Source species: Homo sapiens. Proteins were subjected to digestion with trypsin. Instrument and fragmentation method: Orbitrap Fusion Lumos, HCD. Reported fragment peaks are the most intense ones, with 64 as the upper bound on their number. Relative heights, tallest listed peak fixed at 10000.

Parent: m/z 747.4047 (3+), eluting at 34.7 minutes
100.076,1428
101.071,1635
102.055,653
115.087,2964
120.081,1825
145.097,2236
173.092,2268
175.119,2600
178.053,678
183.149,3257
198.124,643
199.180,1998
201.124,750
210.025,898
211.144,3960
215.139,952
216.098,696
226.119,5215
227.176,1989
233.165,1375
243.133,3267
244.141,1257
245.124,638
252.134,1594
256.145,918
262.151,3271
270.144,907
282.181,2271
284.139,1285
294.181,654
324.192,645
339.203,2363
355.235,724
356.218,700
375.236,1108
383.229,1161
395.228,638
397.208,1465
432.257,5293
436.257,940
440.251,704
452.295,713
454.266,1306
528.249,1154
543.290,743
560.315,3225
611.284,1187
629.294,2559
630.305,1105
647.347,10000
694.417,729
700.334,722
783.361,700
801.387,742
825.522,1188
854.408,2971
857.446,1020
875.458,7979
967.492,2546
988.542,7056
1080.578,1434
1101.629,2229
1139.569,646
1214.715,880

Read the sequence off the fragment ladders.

Given a precursor m/z of 747.4047 and a charge of 3+, the neutral mass equals 2239.192 Da.

y ladder, read from the C-terminal end, beginning with water plus a proton (19.018):
y1 175.119: +156.101 = R
y2 262.151: +87.032 = S
y3 375.236: +113.085 = L/I
y4 432.257: +57.021 = G
y5 560.315: +128.058 = Q
y6 647.347: +87.032 = S
y8 875.458: +228.111 = a gap consistent with D + L/I, or E + V, or M + P
y9 988.542: +113.084 = L/I
y10 1101.629: +113.087 = L/I
y11 1214.715: +113.086 = L/I
End of the y ladder to MH+: 1025.48 = a gap, not read here

Take a proton (1.007) as the start and read the b series from the N-terminus:
b2 173.092: +172.085 = a gap consistent with A + T
b3 270.144: +97.052 = P
b4 383.229: +113.085 = L/I
b5 454.266: +71.037 = A
b7 700.334: +246.068 = a gap consistent with D + M
b8 801.387: +101.053 = T
b ion 1139.569: +338.182 = a gap, not read here

The complement of y 1214.715 lies 225.10 from b 801.387: a gap consistent with P + Q

These steps get as far as {172.085}PLA{246.068}T{225.10}LLL{228.111}SQGLSR, leaving the gaps open. Read L as L or I.

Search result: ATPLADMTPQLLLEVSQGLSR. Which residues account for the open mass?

172.085 Da is AT, whose residues add up to 172.085.
246.068 Da is DM, whose residues add up to 246.067.
225.10 Da is PQ, whose residues add up to 225.111.
228.111 Da is EV, whose residues add up to 228.111.
The whole peptide comes to 2239.188 Da, against 2239.192 measured.

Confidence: confident
Peaks accounted for:
101.071: Q immonium
102.055: E immonium
145.097: a2
173.092: b2
175.119: y1
183.149: int(PL-CO)
198.124: int(PQ-CO)
199.180: int(LL-CO)
201.124: int(LS)
211.144: int(PL)
215.139: int(LE-CO)
216.098: int(SQ)
226.119: int(PQ)
227.176: int(LL)
243.133: int(LE)
244.141: y2-H2O
245.124: y2-NH3
252.134: b3-H2O
262.151: y2
270.144: b3
282.181: int(PLA)
339.203: int(PQL)
355.235: a4
356.218: int(LLE)
375.236: y3
383.229: b4
397.208: int(PLAD)
432.257: y4
436.257: b5-H2O
440.251: int(TPQL)
454.266: b5
528.249: int(PLADM)
543.290: y5-NH3
560.315: y5
629.294: int(PLADMT)
647.347: y6
694.417: int(PQLLLE)
700.334: b7
801.387: b8
857.446: y8-H2O
875.458: y8
988.542: y9
1101.629: y10
1139.569: b11
1214.715: y11